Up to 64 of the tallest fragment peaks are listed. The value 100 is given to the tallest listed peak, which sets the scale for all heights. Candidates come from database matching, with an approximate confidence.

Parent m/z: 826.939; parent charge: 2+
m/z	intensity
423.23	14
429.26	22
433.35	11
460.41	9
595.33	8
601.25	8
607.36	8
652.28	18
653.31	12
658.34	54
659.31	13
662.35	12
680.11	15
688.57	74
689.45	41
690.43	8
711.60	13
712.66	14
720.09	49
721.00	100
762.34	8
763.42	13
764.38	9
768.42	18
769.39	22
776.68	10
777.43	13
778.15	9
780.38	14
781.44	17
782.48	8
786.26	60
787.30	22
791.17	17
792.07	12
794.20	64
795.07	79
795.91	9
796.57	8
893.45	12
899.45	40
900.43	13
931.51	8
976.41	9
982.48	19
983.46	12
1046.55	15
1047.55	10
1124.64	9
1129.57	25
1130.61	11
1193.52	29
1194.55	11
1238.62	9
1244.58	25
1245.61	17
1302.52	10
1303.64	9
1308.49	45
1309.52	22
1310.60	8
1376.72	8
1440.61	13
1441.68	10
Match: VIK(+4)DFM(ox)IQGGDFTR(+6)
Confidence: 0.99
PTMs: a SILAC label on K3, oxidation on M6 and a heavy SILAC label on R14 | Molecular formula: C67[13C]6H111[2H]4N19O22S | Calculated monoisotopic mass: 1651.8637 Da | Explained intensity: 41% | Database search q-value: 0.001 | Precursor neutral mass: 1651.863 Da
Peak assignments:
721.00,y12²⁺
786.26,y7
658.34,y6
1308.49,y11
899.45,y8
1193.52,y10
429.26,y3
1309.52,y11 13C
787.30,y7 13C
768.42,y13-H2O²⁺ or y7-H2O
1046.55,y9
1440.61,y12
659.31,y6 13C
777.43,y13²⁺
900.43,y8 13C
1194.55,y10 13C
1047.55,y9 13C
1441.68,y12 13C
460.41,b4
607.36,b5
601.25,y5

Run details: Sampled organism(s): Homo sapiens. Experimental condition: strain: RPE-1; material: cell lysate; extract: GFP nanotrap immunoprecipitation; silac channels: GFP (light), GFP-SNX3 (medium), GFP-SNX12 (heavy). Digestion was done with trypsin. Acquisition details: instrument LTQ Orbitrap Velos, fragmentation CID. Expect fragment mass errors of up to 0.5 m/z.